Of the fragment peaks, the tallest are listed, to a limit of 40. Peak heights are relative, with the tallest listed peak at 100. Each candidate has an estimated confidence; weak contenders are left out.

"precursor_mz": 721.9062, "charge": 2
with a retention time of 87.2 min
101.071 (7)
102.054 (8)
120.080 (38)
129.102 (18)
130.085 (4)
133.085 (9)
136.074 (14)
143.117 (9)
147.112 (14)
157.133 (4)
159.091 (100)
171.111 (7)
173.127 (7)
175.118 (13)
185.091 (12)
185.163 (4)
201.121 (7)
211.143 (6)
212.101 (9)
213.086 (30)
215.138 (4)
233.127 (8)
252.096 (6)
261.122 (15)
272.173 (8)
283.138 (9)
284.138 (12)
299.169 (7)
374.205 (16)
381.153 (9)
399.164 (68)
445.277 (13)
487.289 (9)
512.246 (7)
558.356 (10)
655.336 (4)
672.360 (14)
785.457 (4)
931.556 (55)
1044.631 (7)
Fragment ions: y1 +K (147.112) | y4 +NAL (445.277) | y5 +I (558.356) | y8 +PYI (931.556) | y9 +I (1044.631) | b2 +DP (213.086) | b3 +W (399.164) | b4 +I (512.246) | y1-H2O (129.102) | y1-NH3 (130.085) | b3-H2O (381.153) | a2 (185.091) | int IP (211.143) | int PY-CO (233.127) | int PY (261.122) | int PW (284.138) | int INA (299.169) | int IPY (374.205) | int IPYI (487.289) | imm. Y (136.074) | imm. W (159.091)
Suggested sequence: DPWIPYIINALK
ID confidence: 99%
Also possible: none
Modified residues: none
Formula: C71H107N15O17
Calculated monoisotopic mass: 1441.7969 Da
Precursor mass error: +0.6 ppm
Bonds covered: 6 of 11
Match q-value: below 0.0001
Source protein: Protein translocase subunit SecA (secA, A0T0G5)
Position in protein: 279-290
Species: Phaeodactylum tricornutum

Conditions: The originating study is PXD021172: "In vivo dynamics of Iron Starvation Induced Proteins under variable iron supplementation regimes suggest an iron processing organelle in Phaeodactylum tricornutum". Sampled organism(s): Phaeodactylum tricornutum. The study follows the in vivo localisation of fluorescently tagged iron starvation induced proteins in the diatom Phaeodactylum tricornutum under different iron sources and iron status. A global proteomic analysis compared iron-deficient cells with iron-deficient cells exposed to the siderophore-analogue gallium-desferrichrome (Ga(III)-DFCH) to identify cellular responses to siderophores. The proteins had been digested by trypsin. Analysis was carried out on Q Exactive Plus.